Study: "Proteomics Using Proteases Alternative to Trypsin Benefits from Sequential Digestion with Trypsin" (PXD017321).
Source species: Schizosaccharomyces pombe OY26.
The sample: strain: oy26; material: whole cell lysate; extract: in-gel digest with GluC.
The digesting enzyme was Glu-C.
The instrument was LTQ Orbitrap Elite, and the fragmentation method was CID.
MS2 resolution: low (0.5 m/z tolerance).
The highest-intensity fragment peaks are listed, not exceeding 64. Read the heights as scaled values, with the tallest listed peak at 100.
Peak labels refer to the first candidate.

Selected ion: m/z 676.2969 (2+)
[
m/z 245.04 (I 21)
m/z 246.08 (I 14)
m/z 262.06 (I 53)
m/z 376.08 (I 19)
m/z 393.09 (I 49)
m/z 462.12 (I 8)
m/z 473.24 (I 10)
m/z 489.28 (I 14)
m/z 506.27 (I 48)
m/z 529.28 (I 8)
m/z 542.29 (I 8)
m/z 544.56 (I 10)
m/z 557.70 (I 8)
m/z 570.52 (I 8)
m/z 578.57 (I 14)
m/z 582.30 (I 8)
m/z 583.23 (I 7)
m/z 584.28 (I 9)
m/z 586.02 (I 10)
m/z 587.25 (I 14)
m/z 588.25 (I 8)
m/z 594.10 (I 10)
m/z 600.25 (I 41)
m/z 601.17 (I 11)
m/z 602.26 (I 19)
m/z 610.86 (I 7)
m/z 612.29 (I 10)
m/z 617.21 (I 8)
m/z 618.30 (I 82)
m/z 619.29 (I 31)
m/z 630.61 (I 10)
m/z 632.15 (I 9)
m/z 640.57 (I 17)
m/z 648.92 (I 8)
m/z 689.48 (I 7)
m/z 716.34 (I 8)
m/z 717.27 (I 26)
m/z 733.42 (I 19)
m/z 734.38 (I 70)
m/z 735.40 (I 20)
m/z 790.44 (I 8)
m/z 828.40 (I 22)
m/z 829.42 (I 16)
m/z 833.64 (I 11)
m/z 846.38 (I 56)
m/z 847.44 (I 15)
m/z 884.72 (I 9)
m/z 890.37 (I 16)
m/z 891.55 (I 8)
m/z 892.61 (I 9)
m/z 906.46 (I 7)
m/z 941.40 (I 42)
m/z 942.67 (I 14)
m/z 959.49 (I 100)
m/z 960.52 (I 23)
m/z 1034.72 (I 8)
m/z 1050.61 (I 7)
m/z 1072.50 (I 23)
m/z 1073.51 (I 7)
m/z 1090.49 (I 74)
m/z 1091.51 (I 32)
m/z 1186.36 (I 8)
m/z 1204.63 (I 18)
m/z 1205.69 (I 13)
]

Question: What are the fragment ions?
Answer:
- y2, 262.06
- y3-NH3, 376.08
- y3, 393.09
- b5, 462.12
- y4, 506.27
- b7-H2O, 600.25
- b7-H2O M+1, 601.17
- y5-NH3, 602.26
- b7, 618.30
- y6-H2O, 716.34
- b8, 733.42
- y6, 734.38
- y6 M+1, 735.40
- b9-H2O, 828.40
- b9, 846.38
- b9 M+1, 847.44
- y8, 890.37
- y8 M+1, 891.55
- b10-H2O, 941.40
- b10, 959.49
- b10 M+1, 960.52
- b11-H2O, 1072.50
- b11, 1090.49
- b11 M+1, 1091.51
- b12, 1204.63
- b12 M+1, 1205.69

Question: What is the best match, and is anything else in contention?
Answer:
#1 MADGSGVDLLMNE, 99%

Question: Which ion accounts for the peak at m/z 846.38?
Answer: The signal at m/z 846.38 is annotated b9: the first 9 residues (MADGSGVDL), charge 1+.

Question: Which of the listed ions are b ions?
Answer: b5, b7, b8, b9, b10, b11 and b12.